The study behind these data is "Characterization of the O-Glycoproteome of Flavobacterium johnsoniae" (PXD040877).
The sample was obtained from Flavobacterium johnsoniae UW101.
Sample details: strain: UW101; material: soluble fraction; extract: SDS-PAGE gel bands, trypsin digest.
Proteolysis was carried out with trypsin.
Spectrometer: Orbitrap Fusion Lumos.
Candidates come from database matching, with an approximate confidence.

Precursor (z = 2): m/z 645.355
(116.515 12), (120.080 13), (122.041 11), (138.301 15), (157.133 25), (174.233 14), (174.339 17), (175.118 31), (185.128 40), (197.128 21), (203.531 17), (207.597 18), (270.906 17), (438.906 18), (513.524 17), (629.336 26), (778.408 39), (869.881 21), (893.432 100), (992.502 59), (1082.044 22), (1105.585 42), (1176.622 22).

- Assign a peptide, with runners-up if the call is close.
  - IALVDDEVLFR - 99%

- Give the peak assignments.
  120.080: immonium F
157.133: a2
175.118: y1
185.128: b2
778.408: y6
893.432: y7
992.502: y8
1105.585: y9
1176.622: y10